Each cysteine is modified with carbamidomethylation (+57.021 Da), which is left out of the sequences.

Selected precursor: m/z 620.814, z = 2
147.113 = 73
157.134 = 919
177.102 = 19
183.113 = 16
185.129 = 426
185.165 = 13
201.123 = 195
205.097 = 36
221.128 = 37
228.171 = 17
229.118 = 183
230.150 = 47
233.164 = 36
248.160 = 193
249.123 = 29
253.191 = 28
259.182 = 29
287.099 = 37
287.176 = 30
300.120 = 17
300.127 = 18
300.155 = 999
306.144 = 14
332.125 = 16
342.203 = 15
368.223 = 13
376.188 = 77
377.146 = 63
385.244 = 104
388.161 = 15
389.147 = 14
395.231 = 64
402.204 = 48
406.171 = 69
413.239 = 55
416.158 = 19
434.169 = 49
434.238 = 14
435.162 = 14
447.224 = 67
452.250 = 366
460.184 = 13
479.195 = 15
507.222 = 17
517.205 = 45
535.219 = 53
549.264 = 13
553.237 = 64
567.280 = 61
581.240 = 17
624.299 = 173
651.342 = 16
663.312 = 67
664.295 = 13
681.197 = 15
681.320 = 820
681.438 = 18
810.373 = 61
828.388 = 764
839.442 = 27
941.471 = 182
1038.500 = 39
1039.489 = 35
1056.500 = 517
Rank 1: AIDLFGGN[+0.9840]GFTK (confidence 99%)
Molecular formula: C57H85N13O18
Bond coverage: 10 of 11
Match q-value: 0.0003
Precursor neutral mass: 1239.613 Da
Stretches of unproven order: A1-I2
Matched peaks:
y1: 147.113
y2: 248.160
y3: 395.231
y4: 452.250
y5: 567.280
y6: 624.299
y7: 681.320
y8: 828.388
y9: 941.471
y10: 1056.500
b2: 185.129
b3: 300.155
b4: 413.239
y2-H2O: 230.150
y4-H2O: 434.238
y5-H2O: 549.264
y7-H2O: 663.312
y7-NH3: 664.295
y8-H2O: 810.373
a2: 157.134
a4: 385.244
FG-CO internal: 177.102
ID-CO internal: 201.123
FG internal: 205.097
FT-CO internal: 221.128
ID internal: 229.118
FT internal: 249.123
GGN[+0.9840]G internal: 287.099
GFT internal: 306.144
IDL internal: 342.203
DLF internal: 376.188
FGGN[+0.9840] internal: 377.146

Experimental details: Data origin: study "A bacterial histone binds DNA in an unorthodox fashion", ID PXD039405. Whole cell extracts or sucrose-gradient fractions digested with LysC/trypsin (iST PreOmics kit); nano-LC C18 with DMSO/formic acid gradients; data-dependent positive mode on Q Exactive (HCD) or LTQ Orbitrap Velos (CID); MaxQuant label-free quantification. Conditions of this sample: organism: Bdellovibrio bacteriovorus; material: cells; extract: whole cell extract; method: Q Exactive, HCD, 120 min gradient. Digest: trypsin. The peptide ions were fragmented by HCD.